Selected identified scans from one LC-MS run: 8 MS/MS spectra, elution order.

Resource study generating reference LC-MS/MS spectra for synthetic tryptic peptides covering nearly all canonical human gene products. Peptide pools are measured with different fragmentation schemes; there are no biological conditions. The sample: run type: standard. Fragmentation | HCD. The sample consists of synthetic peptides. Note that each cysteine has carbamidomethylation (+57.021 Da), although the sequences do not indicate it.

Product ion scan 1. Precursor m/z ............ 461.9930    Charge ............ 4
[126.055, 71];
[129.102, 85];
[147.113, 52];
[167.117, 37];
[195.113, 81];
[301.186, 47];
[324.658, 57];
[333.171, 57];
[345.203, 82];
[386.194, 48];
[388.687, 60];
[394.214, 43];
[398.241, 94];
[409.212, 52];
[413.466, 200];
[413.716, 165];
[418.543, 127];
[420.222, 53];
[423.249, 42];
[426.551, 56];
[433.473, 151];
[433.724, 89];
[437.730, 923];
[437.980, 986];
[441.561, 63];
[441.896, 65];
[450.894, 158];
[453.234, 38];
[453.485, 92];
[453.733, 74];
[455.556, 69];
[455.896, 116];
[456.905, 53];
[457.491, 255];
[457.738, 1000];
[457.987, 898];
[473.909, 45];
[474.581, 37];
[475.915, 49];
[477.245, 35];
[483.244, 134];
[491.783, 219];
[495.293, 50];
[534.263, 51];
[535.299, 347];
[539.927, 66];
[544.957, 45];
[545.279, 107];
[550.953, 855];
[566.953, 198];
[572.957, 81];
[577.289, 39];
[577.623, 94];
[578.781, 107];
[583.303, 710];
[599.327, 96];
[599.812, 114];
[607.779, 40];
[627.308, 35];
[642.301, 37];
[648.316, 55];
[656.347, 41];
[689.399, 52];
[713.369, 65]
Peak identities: 129.102 y1-H2O, 147.113 y1, 167.117 a2, 195.113 b2, 301.186 y3, 345.203 y7++, 386.194 b11+++, 398.241 y4, 413.466 y16++++, 413.716 y16++++ M+1, 418.543 b12+++, 420.222 b4, 423.249 y8++, 437.730 y17++++, 437.980 y17++++ M+1, 450.894 b13+++, 456.905 y13+++, 457.491 precursor-H2O++++, 457.738 precursor-NH3++++, 457.987 precursor-NH3++++ M+1, 475.915 y14+++, 477.245 b5, 483.244 b14+++, 491.783 y9++, 495.293 y5, 534.263 b6, 535.299 y10++, 550.953 y16+++, 566.953 b17+++, 578.781 b11++, 583.303 y17+++, 599.327 y11++, 627.308 b12++, 648.316 b7, 656.347 y12++, 689.399 y7, 713.369 y14++
Match: PPPQGGNQSHRPPPPPGK - 99%

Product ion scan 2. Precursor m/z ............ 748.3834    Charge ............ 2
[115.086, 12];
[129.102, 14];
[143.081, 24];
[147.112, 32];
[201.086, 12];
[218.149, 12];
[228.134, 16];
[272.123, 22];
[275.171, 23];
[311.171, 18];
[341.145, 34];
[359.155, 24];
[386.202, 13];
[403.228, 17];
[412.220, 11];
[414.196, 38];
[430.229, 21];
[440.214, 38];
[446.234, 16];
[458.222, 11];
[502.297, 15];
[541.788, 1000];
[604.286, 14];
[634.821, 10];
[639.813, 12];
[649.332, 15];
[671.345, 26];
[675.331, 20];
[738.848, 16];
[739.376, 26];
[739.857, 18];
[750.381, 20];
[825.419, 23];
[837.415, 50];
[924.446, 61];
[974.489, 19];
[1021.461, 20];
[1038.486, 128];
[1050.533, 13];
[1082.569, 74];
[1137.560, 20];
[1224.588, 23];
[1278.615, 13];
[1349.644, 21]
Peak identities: 129.102 y1-H2O, 147.112 y1, 218.149 y2, 228.134 b3, 275.171 y3, 386.202 a5, 414.196 b5, 446.234 y6, 541.788 y13++, 634.821 y15++, 639.813 b16++, 671.345 y9, 675.331 b17++, 739.376 precursor-H2O++, 825.419 b9, 1050.533 b12, 1082.569 y13, 1278.615 b16, 1349.644 b17
Match: AGVADPRASPGAGGGGAK - 90%

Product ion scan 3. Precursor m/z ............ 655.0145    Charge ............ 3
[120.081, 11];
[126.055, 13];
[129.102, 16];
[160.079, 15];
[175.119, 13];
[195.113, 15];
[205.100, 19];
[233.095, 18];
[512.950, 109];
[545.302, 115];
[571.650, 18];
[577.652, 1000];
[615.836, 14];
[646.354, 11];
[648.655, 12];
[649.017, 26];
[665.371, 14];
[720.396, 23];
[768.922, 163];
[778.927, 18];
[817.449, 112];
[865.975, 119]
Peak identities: 175.119 y1, 205.100 a2, 233.095 b2, 545.302 y15+++, 577.652 y16+++, 646.354 y5, 649.017 precursor-H2O+++, 720.396 y13++, 768.922 y14++, 817.449 y15++, 865.975 y16++
Match: MTPPPPSPLLGTQVKEDR - 90%

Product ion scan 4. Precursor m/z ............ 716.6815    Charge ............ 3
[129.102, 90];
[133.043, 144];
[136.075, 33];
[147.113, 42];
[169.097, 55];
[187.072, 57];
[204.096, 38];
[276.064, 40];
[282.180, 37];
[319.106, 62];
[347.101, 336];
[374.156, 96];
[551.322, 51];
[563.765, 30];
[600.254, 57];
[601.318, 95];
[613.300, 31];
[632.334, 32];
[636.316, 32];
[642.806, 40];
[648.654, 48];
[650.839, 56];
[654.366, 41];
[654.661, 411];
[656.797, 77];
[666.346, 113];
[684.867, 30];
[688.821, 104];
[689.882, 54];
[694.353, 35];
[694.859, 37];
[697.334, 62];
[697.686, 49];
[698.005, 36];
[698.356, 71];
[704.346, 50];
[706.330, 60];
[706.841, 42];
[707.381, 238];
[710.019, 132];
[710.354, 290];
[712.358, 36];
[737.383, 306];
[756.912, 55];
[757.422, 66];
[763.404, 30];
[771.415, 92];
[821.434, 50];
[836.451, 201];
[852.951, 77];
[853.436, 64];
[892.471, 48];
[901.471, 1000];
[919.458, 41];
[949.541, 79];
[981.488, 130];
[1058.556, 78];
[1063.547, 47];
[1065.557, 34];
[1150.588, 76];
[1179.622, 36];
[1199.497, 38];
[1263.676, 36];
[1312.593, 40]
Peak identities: 129.102 y1-H2O, 133.043 Imm-C(cam), 136.075 Imm-Y, 147.113 y1, 187.072 b2, 276.064 DC internal, 319.106 a3, 347.101 b3, 551.322 y4, 600.254 b10++, 601.318 y15+++, 654.366 y11++, 654.661 y16+++, 656.797 b11++, 666.346 y5, 689.882 y12++, 697.334 b12-H2O++, 706.330 b12++, 737.383 y6, 771.415 y13++, 836.451 y7, 852.951 y14++, 892.471 y15-H2O++, 901.471 y15++, 949.541 y8, 981.488 y16++, 1179.622 y10, 1199.497 b10, 1312.593 b11
Match: ADCPYYAKTELVADYLQK - 99%

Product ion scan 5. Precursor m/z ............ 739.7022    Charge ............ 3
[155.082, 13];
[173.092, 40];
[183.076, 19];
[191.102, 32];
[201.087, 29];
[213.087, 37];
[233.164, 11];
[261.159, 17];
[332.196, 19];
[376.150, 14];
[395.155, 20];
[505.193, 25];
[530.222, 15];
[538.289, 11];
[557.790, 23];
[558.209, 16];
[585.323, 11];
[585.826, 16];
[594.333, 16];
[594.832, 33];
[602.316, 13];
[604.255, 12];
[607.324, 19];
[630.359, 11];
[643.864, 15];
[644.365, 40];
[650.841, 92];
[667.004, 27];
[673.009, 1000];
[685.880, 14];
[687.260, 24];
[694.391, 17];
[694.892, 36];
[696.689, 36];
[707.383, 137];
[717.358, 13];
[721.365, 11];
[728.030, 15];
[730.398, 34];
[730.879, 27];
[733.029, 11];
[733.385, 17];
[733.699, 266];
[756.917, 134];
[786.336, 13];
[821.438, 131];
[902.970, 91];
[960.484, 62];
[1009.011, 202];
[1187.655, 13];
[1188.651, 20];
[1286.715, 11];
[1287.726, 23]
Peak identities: 173.092 a2, 183.076 b2-H2O, 201.087 b2, 213.087 PD internal, 233.164 LF-CO internal, 261.159 LF internal, 376.150 PDY internal, 395.155 b4-H2O, 505.193 PDYE internal, 557.790 y8++, 607.324 y9++, 650.841 y10++, 673.009 y16+++, 687.260 b6-H2O, 696.689 y17+++, 707.383 y11++, 733.699 precursor-H2O+++, 756.917 y12++, 786.336 b7-H2O, 821.438 y13++, 902.970 y14++, 960.484 y15++, 1009.011 y16++
Match: EAPDYEVLSVREQLFHER - 99%

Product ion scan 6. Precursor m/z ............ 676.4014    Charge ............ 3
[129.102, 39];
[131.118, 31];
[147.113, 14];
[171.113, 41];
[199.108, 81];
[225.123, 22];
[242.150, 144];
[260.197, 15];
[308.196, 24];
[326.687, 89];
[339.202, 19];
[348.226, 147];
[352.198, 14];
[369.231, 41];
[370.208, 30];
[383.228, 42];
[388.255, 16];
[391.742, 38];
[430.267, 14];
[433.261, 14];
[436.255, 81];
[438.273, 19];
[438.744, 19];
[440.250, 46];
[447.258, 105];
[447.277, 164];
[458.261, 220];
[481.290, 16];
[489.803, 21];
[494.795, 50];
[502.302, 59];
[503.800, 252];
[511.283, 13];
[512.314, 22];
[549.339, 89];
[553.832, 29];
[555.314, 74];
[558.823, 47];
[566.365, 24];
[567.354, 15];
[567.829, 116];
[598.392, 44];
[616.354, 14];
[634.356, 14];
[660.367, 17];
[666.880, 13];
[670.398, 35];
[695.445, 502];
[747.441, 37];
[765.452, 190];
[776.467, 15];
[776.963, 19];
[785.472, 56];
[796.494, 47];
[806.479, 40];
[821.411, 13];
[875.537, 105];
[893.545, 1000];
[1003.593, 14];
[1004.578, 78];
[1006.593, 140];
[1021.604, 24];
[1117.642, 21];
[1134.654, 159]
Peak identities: 129.102 y1-H2O, 147.113 y1, 171.113 PT-CO internal, 199.108 PT internal, 242.150 LQ internal, 260.197 y2, 308.196 PPL internal, 326.687 b6++, 339.202 PLQ internal, 348.226 y6++, 370.208 QLQ internal, 383.228 b7++, 388.255 y3, 430.267 a4, 436.255 PPLQ internal, 438.273 y8-H2O++, 438.744 b8-NH3++, 440.250 b4-H2O, 447.258 b8++, 447.277 y8++, 458.261 b4, 494.795 b9-H2O++, 502.302 y9-H2O++, 503.800 b9++, 549.339 PPLQL internal, 555.314 b5, 558.823 b10-H2O++, 567.829 b10++, 598.392 y5, 616.354 b11++, 634.356 b6-H2O, 666.880 b12++, 670.398 precursor-H2O+++, 695.445 y6, 747.441 b7-H2O, 765.452 b7, 776.467 y14-H2O++, 776.963 y14-NH3++, 785.472 y14++, 796.494 y7, 875.537 y8-H2O, 893.545 y8, 1003.593 y9-H2O, 1004.578 y9-NH3, 1006.593 b9, 1021.604 y9, 1134.654 b10
Match: KLSEPPLQLQPTPPLQLK - 99%

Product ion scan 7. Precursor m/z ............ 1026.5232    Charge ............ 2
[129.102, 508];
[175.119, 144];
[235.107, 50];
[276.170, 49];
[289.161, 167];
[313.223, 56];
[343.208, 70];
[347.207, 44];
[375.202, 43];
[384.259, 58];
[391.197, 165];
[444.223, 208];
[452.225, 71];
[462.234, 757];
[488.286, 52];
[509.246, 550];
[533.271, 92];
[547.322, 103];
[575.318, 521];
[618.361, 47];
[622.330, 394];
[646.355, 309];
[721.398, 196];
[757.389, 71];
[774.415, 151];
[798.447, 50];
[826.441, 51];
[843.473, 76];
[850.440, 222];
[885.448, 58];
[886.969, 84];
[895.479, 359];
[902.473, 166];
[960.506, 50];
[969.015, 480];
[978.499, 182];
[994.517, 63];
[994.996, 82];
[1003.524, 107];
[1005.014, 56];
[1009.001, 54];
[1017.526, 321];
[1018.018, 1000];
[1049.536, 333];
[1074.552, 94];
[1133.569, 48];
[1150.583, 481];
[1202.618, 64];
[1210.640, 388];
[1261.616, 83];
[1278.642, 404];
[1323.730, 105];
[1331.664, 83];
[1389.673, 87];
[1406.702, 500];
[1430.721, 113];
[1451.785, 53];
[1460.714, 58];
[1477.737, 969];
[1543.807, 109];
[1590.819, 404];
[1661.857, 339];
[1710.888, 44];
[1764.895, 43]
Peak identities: 175.119 y1, 235.107 a2, 276.170 FK internal, 289.161 y2, 313.223 KAI internal, 347.207 FKA internal, 384.259 KAIA internal, 391.197 b3, 444.223 b4-H2O, 452.225 y3, 462.234 b4, 509.246 y4, 547.322 a5, 575.318 b5, 618.361 a6, 622.330 y5, 646.355 b6, 721.398 y6, 757.389 b7-NH3, 774.415 b7, 850.440 y7, 885.448 b8-NH3, 886.969 y16-NH3++, 895.479 y16++, 902.473 b8, 969.015 y17++, 978.499 y8, 1003.524 b9, 1017.526 precursor-H2O++, 1018.018 precursor-NH3++, 1049.536 y9, 1074.552 b10, 1150.583 y10, 1202.618 b11, 1261.616 y11-NH3, 1278.642 y11, 1331.664 b12, 1389.673 y12-NH3, 1406.702 y12, 1430.721 b13, 1460.714 y13-NH3, 1477.737 y13, 1543.807 b14, 1590.819 y14, 1661.857 y15
Match: DFKAIAQQTAQEVLGYNR - 99%

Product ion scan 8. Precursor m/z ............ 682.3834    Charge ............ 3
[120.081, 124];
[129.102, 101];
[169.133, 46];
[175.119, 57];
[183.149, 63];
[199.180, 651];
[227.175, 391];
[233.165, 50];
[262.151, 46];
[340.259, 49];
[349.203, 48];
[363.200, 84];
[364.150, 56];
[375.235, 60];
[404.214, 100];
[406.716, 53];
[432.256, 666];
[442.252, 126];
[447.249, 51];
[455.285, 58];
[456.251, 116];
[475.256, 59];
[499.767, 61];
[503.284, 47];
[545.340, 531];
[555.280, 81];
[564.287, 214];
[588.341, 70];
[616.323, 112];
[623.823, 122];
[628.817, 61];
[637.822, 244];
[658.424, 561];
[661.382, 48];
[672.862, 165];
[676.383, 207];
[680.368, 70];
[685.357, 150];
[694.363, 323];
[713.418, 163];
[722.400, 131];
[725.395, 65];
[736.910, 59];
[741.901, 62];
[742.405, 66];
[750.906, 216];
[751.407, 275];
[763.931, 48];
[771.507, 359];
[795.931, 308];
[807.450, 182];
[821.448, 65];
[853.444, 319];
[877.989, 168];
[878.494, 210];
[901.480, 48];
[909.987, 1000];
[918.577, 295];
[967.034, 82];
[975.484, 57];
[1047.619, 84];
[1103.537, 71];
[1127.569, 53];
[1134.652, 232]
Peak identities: 120.081 Imm-F, 175.119 y1, 199.180 LL-CO internal, 227.175 LL internal, 262.151 y2, 340.259 LLL internal, 363.200 b6++, 364.150 SEF internal, 375.235 y3, 406.716 b7++, 432.256 y4, 447.249 b8-H2O++, 456.251 b8++, 499.767 b9++, 503.284 EFLL internal, 545.340 y5, 555.280 b10-H2O++, 564.287 b10++, 628.817 b11-H2O++, 637.822 b11++, 658.424 y6, 676.383 precursor-H2O+++, 685.357 b12-H2O++, 694.363 b12++, 725.395 b6, 741.901 b13-H2O++, 742.405 b13-H2O++ M+1, 750.906 b13++, 751.407 b13++ M+1, 771.507 y7, 807.450 b14++, 918.577 y8, 1047.619 y9, 1127.569 b10, 1134.652 y10
Match: ERDKPVSVSEFLLLGLSR - 99%